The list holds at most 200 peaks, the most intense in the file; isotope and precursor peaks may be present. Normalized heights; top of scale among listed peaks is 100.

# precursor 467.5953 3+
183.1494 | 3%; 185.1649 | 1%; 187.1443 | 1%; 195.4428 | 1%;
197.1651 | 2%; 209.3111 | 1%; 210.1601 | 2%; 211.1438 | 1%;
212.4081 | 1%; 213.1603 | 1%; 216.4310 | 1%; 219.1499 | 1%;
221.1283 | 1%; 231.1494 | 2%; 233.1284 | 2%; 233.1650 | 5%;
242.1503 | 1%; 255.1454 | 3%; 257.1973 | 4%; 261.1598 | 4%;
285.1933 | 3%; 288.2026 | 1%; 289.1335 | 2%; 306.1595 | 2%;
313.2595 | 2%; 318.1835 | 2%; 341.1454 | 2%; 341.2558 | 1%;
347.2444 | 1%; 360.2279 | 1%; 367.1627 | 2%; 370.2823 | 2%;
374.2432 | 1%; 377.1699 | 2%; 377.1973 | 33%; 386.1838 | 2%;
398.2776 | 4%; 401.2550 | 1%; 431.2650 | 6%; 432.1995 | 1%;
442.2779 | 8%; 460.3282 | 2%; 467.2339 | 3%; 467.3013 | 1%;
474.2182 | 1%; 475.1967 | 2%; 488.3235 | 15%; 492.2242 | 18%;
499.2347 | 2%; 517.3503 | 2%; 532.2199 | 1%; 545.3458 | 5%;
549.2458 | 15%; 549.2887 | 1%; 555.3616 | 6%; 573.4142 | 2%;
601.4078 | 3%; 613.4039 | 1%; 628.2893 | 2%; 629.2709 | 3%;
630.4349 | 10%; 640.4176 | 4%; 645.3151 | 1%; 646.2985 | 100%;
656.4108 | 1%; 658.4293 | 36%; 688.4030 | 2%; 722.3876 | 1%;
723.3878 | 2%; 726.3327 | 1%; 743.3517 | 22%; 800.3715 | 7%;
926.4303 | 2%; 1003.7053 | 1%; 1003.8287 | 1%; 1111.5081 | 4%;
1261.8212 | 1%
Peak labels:
mz,ion
306.1595,y2 +MR
377.1973,y3 +A
492.2242,y4 +N(+0.98)
549.2458,y5 +G
646.2985,y6 +P
743.3517,y7 +P
800.3715,y8 +G
341.2558,b3 +KVI
488.3235,b4 +F
601.4078,b5 +I
658.4293,b6 +G
289.1335,y2-NH3
475.1967,y4-NH3
532.2199,y5-NH3
629.2709,y6-NH3
210.1601,b2-H2O
211.1438,b2-NH3
640.4176,b6-H2O
313.2595,a3
460.3282,a4
573.4142,a5
630.4349,a6
185.1649,int(VI-CO)
213.1603,int(VI)
233.1650,int(IF-CO)
261.1598,int(IF)
318.1835,int(FIG)
341.1454,int(PGN(+0.98)A)
360.2279,int(VIF)
367.1627,int(PPGN(+0.98))
374.2432,int(IFI)
431.2650,int(IFIG)
Candidates, best first:
- KVIFIGPPGN(+0.98)AMR: secure
Mods: deamidation on N10 | Chemical formula: C64H105N17O16S | Theoretical neutral mass: 1399.7646 Da | Error: -0.4 ppm | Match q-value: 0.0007 | From protein: Acetyl-CoA carboxylase (ACC1, Q00955) | Neutral mass: 1399.764 Da | Residues whose order the peaks leave open: K1-I3, M12-R13

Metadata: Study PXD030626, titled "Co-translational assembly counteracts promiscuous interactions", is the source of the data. Biological source: Saccharomyces cerevisiae. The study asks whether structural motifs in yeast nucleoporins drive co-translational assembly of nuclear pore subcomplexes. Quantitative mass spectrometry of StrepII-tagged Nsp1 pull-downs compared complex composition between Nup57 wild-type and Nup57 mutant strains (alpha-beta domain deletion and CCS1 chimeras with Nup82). Experimental condition: material: affinity pull-down eluate. Enzyme used for proteolysis: trypsin. For these measurements the instrument was Orbitrap Fusion Lumos. Where isotope peaks gave a fragment's charge, it was converted to its singly charged m/z.